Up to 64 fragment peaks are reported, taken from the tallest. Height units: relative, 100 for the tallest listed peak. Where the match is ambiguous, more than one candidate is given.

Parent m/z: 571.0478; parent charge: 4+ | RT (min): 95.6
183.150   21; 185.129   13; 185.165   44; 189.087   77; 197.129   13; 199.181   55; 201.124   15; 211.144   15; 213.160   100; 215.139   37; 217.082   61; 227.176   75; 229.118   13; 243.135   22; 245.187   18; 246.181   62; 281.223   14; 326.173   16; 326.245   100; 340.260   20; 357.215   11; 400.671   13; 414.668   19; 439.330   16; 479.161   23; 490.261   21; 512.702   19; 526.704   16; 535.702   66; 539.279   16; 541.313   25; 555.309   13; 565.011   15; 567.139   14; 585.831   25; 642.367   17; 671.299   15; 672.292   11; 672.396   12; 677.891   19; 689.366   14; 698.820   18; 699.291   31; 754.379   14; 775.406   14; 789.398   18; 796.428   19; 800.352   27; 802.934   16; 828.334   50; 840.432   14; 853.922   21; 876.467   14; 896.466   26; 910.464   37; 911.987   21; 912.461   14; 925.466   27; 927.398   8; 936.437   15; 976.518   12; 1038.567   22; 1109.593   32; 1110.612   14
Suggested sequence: SELEAFEVALENVRPTVEVK, carrying a sodium ion in place of a proton (+21.982 Da) at an undetermined site (confidence 0.90)
Measured neutral mass: 2280.162 Da
Marked peaks: 246.181 -> y2+; 672.396 -> y6+; 585.831 -> y10++; 642.367 -> y11++; 677.891 -> y12++; 802.934 -> y14++; 876.467 -> y15++; 911.987 -> y16++; 976.518 -> y17++; 217.082 -> b2+; 828.334 -> b7+; 927.398 -> b8+; 853.922 -> b15++; 357.215 -> y3-H2O+; 189.087 -> a2+

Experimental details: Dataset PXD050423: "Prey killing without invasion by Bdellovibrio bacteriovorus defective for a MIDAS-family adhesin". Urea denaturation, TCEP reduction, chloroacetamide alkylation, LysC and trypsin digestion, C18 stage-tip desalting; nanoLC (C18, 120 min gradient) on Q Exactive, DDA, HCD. Sample conditions: organism: Escherichia coli prey with Bdellovibrio bacteriovorus predator; strain: B. bacteriovorus HD100 Δbd0875 on E. coli S17-1; material: empty bdelloplasts enriched by Percoll gradient; genotype: predator deletion of bd0875 (MIDAS adhesin). The sample was digested using trypsin. Note that the data were acquired on Q Exactive with HCD fragmentation.